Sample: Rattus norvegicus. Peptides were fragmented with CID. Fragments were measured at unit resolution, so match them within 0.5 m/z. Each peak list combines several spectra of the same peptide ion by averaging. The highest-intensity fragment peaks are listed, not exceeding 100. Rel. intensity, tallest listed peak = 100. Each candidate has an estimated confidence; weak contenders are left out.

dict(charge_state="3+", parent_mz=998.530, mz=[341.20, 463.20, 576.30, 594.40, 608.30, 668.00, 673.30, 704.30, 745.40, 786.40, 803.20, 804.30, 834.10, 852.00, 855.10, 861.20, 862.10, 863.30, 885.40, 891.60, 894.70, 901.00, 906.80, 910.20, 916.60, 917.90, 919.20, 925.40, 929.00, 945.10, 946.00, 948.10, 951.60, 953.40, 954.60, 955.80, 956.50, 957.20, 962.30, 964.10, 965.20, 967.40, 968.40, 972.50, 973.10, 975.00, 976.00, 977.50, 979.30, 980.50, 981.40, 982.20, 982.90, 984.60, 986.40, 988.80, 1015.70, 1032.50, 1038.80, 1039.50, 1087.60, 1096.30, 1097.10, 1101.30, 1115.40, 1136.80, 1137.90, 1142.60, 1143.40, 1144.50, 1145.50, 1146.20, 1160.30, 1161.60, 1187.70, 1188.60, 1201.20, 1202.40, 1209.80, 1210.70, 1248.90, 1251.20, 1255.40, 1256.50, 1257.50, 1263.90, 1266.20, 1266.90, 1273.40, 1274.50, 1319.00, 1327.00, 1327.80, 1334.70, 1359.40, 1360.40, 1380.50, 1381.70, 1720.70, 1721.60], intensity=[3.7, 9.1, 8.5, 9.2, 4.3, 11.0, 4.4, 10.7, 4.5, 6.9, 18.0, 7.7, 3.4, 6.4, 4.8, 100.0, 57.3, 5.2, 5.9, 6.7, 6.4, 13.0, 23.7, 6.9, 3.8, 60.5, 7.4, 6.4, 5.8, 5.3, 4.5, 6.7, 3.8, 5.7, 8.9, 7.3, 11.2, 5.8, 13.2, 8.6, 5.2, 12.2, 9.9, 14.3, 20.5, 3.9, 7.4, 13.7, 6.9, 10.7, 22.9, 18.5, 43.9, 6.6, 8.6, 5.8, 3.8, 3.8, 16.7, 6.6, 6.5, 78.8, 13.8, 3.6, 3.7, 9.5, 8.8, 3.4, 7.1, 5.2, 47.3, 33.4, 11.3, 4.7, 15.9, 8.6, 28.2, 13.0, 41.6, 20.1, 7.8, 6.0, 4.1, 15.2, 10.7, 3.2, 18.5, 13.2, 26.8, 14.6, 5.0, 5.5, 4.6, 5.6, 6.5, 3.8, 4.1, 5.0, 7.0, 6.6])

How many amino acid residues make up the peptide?
26 residues.

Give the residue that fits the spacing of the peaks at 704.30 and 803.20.
Spacing 98.90 -> valine (V), residue mass 99.07.

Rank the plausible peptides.
1. LYWLQVDNQLPGTMFPVVFHPVAPPK (prob. 99%)

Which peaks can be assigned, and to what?
y16++ 861.20
y20++ 1096.30
y17++ 917.90
y21++ 1145.50
y22++ 1209.80
b10 1273.40
y18++ 981.40
y23++ 1266.20
b6 803.20
y19++ 1038.80
y11 1187.70
b10-NH3 1256.50
b10 isotope 1274.50
y18-H2O++ 972.50
b9 1160.30
y12++ 668.00
b5 704.30
b10-NH3 isotope 1257.50
y11++ 594.40
b3 463.20
y11 isotope 1188.60
b4 576.30
b6 isotope 804.30
b9-NH3 1143.40
y16 1720.70
y16 isotope 1721.60
y12 1334.70
b23++ 1327.00
b9-NH3 isotope 1144.50
y7 745.40
y6 608.30
b10-H2O 1255.40
b8 1032.50
y3 341.20

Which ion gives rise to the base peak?
The signal at m/z 861.20 is annotated y16++: the last 16 residues (PGTMFPVVFHPVAPPK), charge 2+.

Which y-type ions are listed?
y3, y6, y7, y11, y12, y16, y17, y18, y19, y20, y21, y22 and y23.

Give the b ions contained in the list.
b3, b4, b5, b6, b8, b9, b10 and b23.

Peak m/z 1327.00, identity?
m/z 1327.00: b23++, the first 23 residues (LYWLQVDNQLPGTMFPVVFHPVA), charge 2+.